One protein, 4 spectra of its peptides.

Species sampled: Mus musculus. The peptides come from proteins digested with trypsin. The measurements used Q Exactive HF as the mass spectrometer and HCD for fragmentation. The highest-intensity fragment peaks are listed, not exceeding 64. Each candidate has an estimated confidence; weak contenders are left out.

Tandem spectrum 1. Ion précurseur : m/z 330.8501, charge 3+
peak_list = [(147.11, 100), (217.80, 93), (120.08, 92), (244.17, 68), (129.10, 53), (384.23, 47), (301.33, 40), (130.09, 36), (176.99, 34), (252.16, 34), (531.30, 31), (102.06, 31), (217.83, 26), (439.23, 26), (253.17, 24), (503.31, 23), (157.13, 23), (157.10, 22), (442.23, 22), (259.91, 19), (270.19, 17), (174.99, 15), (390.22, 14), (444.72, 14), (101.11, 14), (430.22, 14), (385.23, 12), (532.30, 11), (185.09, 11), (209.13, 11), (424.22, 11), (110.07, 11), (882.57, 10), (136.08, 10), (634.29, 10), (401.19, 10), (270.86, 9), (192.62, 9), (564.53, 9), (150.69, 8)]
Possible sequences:
#1 IRNFESPK, probability 99%
What each peak is:
147.11 y1
120.08 Imm-F
244.17 y2
129.10 y1-H2O
384.23 b3
130.09 y1-NH3
531.30 b4
102.06 Imm-E
439.23 y7^2
253.17 b2-NH3
503.31 a4
157.10 y3-H2O^2
442.23 y4-H2O
270.19 b2
101.11 Imm-K
430.22 y7-H2O^2
185.09 int. SP
192.62 b3^2

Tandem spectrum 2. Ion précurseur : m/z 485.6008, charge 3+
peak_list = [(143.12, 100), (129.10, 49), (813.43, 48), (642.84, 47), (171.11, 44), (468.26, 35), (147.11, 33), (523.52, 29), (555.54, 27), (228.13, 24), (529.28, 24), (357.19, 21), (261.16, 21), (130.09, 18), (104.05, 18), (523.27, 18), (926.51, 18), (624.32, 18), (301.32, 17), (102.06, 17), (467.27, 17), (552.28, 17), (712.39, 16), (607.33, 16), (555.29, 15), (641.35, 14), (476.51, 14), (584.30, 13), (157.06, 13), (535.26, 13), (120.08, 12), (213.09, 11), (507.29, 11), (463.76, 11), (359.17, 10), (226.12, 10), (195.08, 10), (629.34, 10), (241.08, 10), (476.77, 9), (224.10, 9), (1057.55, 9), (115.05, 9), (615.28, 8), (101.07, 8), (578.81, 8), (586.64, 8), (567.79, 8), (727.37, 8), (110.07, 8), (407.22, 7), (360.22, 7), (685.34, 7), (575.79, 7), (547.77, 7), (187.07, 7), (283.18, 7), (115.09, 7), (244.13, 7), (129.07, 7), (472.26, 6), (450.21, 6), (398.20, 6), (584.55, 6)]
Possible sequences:
#1 AVAGVMITASHNRK, probability 98%
What each peak is:
143.12 a2
129.10 y1-H2O
813.43 y7
642.84 y12^2
171.11 b2
147.11 y1
228.13 int. VAG
529.28 b6
130.09 y1-NH3
104.05 Imm-M
926.51 y8
624.32 y5-NH3
712.39 y6
607.33 y11^2
641.35 y5
463.76 y8^2
359.17 int. AGVM
1057.55 y9
101.07 int. AG-CO
578.81 y10^2
567.79 b12-H2O^2
110.07 Imm-H
407.22 y7^2
129.07 int. AG

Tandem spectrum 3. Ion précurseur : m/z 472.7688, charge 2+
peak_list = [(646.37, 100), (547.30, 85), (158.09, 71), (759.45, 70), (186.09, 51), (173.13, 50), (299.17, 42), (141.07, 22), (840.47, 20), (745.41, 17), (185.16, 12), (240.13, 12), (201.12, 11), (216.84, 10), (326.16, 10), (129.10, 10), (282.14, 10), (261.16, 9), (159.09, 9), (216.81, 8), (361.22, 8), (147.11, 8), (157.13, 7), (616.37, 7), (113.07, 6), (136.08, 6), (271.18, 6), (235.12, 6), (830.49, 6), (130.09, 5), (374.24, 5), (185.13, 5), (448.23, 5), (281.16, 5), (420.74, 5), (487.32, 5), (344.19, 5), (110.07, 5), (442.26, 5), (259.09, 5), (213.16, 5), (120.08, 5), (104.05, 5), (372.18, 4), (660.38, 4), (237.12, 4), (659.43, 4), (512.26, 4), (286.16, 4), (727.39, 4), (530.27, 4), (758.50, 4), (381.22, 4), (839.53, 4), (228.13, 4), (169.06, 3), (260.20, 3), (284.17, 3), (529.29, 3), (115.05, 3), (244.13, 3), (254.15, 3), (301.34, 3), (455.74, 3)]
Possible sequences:
#1 NALVWRSV, probability 99%
What each peak is:
646.37 y5
547.30 y4
158.09 a2
759.45 y6
186.09 b2
299.17 b3
185.16 int. LV-CO
282.14 b3-NH3
159.09 Imm-W
361.22 y3
157.13 int. AL-CO
271.18 a3
830.49 y7
185.13 int. AL
281.16 b3-H2O
344.19 y3-NH3
442.26 int. VWR
213.16 int. LV
286.16 int. VW
530.27 y4-NH3
169.06 b2-NH3
529.29 y4-H2O

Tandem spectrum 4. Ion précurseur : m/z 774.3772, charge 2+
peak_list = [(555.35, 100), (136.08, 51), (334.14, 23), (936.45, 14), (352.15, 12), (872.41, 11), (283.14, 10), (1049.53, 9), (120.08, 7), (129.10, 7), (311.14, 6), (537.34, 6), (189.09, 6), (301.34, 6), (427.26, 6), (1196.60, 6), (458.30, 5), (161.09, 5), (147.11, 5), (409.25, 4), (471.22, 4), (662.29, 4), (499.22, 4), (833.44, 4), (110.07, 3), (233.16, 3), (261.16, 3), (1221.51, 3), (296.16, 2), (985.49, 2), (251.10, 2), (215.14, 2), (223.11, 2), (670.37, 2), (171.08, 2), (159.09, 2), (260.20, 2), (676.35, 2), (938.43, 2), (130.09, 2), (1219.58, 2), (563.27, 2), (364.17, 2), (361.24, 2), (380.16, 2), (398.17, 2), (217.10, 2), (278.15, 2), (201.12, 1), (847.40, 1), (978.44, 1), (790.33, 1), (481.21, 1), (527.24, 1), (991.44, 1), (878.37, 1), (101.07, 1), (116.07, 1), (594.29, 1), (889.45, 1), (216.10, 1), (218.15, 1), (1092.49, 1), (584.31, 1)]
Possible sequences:
#1 TSYFLCYDPPTIK, probability 99%
What each peak is:
555.35 y5
136.08 Imm-Y
334.14 b3-H2O
936.45 y8
352.15 b3
283.14 int. YF-CO
1049.53 y9
120.08 Imm-F
129.10 y1-H2O
311.14 int. YF
537.34 y5-H2O
189.09 b2
1196.60 y10
458.30 y4
161.09 a2
147.11 y1
409.25 int. PPTI
471.22 a4
499.22 b4
833.44 y7
233.16 int. FL-CO
261.16 int. FL
296.16 int. PPT
251.10 int. SY
215.14 int. TI
223.11 int. SY-CO
670.37 y6
171.08 b2-H2O
260.20 y2
130.09 y1-NH3
364.17 int. FLC
361.24 y3
380.16 int. LCY
217.10 int. LC
278.15 int. PPT-H2O
481.21 b4-H2O
878.37 b7
594.29 b5-H2O

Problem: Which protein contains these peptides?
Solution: Glucose 1,6-bisphosphate synthase (Pgm2l1, Q8CAA7).

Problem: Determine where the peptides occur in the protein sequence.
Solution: AVAGVMITASHNRK (166-179), TSYFLCYDPPTIK (488-500), IRNFESPK (506-513), NALVWRSV (614-621).

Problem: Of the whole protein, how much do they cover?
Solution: Coverage: 43 of 621 residues, 7%.